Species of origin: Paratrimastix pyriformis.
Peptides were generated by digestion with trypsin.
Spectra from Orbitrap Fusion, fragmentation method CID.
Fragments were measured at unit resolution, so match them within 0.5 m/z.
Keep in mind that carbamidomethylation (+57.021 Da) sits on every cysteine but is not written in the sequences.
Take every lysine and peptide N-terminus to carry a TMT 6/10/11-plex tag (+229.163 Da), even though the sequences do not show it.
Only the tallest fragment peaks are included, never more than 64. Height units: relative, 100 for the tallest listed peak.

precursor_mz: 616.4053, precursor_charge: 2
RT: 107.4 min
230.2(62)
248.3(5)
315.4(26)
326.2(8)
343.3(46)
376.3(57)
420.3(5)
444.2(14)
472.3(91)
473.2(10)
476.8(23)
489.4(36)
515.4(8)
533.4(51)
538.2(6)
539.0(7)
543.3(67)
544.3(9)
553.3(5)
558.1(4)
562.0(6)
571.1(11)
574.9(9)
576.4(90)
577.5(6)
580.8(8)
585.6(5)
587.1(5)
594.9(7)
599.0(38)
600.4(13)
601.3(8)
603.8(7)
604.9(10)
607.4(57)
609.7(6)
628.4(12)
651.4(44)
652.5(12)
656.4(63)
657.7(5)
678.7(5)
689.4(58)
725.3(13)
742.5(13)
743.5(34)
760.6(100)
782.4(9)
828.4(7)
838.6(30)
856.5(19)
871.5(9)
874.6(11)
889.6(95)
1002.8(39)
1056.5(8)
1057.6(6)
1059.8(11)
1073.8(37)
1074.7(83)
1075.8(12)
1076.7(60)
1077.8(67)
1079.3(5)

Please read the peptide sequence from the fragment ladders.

Precursor: m/z 616.4053; charge: 2+; neutral mass: 1230.796 Da.

y-ion ladder, read starting at the C-terminus, from H2O plus a proton (19.018):
y1 376.3: +357.3 = K(+229.16)
y2 489.4: +113.1 = L/I
y3 576.4: +87.0 = S
y4 689.4: +113.0 = L/I
y5 760.6: +71.2 = A
y6 889.6: +129.0 = E
Remaining mass between the last y ion and MH+: 342.2 = L/I with the terminal +229.16

b series (read from the N-terminus; start 1.007, a proton):
b1 343.3: +342.3 = L/I with the terminal +229.16
b2 472.3: +129.0 = E
b3 543.3: +71.0 = A
b4 656.4: +113.1 = L/I
b5 743.5: +87.1 = S
b6 856.5: +113.0 = L/I
Mass difference, last b ion to MH+ minus H2O: 357.3 = K(+229.16)

The peptide that matches is LEALSLK, with a calculated mass of 1230.795 Da. The steps do not tell L from I, so the letters chosen there are not shown by the ladders.

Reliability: firm
Peak identities: 315.4 [a1], 343.3 [b1], 376.3 [y1], 444.2 [a2], 472.3 [b2], 473.2 [b2 isotope], 489.4 [y2], 515.4 [a3], 543.3 [b3], 544.3 [b3 isotope], 576.4 [y3], 577.5 [y3 isotope], 607.4 [prec-H2O^2], 656.4 [b4], 689.4 [y4], 742.5 [y5-H2O], 743.5 [b5], 760.6 [y5], 856.5 [b6], 871.5 [y6-H2O], 889.6 [y6]